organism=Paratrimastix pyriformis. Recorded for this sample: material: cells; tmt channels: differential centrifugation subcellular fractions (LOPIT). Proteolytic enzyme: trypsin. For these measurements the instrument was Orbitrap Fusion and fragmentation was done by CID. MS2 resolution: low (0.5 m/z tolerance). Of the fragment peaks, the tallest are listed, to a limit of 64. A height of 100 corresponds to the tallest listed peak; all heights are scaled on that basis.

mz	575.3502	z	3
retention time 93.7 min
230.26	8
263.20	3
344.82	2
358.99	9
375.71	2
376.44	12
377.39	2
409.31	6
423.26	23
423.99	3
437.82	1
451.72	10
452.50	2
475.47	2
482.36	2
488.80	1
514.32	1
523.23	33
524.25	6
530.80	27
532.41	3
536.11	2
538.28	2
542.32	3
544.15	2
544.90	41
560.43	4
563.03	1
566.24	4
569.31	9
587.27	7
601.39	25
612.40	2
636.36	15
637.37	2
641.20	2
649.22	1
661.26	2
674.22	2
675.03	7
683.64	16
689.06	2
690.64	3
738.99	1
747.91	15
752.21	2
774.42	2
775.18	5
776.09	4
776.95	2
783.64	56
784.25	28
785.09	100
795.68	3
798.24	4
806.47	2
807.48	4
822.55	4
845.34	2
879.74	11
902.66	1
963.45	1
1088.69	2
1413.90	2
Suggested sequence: [+229.1629]-EK[+229.1629]EGWIFK[+229.1629] - 99%
Modifications: a TMT 6/10/11-plex tag on the N-terminus, a TMT 6/10/11-plex tag on K2 and a TMT 6/10/11-plex tag on K8
Monoisotopic mass: 1723.0277 Da
Precursor error: +0.6 ppm
Protein: PH domain-containing protein (PAPYR_1382, A0ABQ8UVQ2)
Taxon: Paratrimastix pyriformis
Precursor neutral mass: 1723.029 Da
Assigned peaks: 544.90 [b5^2], 523.23 [y2], 601.39 [b6^2], 423.26 [b3^2], 683.64 [y7^2], 636.36 [y3], 376.44 [y1], 879.74 [y5], 451.72 [b4^2], 569.31 [prec-H2O^3], 358.99 [b2^2 or b1], 524.25 [y2 isotope], 822.55 [y4], 637.37 [y3 isotope], 377.39 [y1 isotope]